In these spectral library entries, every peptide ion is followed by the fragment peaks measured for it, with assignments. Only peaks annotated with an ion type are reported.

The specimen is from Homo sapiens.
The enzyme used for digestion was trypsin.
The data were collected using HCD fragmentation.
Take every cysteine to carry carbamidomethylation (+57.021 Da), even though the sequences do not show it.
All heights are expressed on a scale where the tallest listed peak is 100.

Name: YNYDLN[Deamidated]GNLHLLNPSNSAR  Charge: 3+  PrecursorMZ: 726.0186
175.119,10% = y1
246.153,3% = y2
250.118,33% = a2
251.152,5% = internal-LH
261.087,28% = b2-NH3
278.114,100% = b2
287.100,4% = internal-N[Deamidated]GN
333.188,5% = y3
393.138,5% = internal-NYD
506.222,4% = internal-NYDL
539.176,17% = b4-NH3
556.207,6% = b4
631.315,75% = y6
696.872,25% = y13 2+
745.362,52% = y7
745.874,8% = y14-NH3 2+
754.385,75% = y14 2+
802.410,8% = y15-NH3 2+
810.926,44% = y15 2+
811.429,48% = y15 2+ isotope
858.439,63% = y8
868.441,54% = y16 2+
941.461,8% = y17-NH3 2+
949.972,63% = y17 2+
971.522,33% = y9
1006.997,7% = y18 2+
1108.589,29% = y10
Chance of being right: 99%

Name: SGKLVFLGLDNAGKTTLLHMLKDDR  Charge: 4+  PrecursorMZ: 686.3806
120.081,8% = imm(F)
175.120,20% = y1
186.124,7% = internal-GK
215.139,7% = internal-TL
273.155,24% = b3
290.146,79% = y2
360.229,6% = internal-LVF
368.231,12% = b4-H2O
386.240,46% = b4
457.729,13% = y7 2+
485.309,39% = b5
533.270,7% = y4
571.647,13% = y15 3+
608.345,6% = b12 2+
609.986,8% = y16 3+
632.378,16% = b6
646.354,18% = y5
656.044,12% = b19 3+
656.377,19% = b19 3+ isotope
664.626,6% = y24 4+
664.876,11% = y24 4+ isotope
666.685,34% = y18 3+
671.861,12% = y11 2+
672.364,18% = y11 2+ isotope
681.878,12% = p-H2O 4+
682.130,41% = p-NH3 4+
682.377,33% = p-NH3 4+ isotope
704.380,26% = y19 3+
745.465,19% = b7
753.404,57% = y20 3+
753.739,100% = y20 3+ isotope
764.421,20% = y13 2+
777.393,17% = y6
786.429,51% = y21 3+
802.483,13% = b8
818.460,47% = b23 3+
818.792,93% = b23 3+ isotope
824.124,43% = y22 3+
824.457,87% = y22 3+ isotope
856.802,12% = b24 3+
856.966,14% = y15 2+
999.533,16% = y18 2+
1030.593,9% = b10
Chance of being right: 99%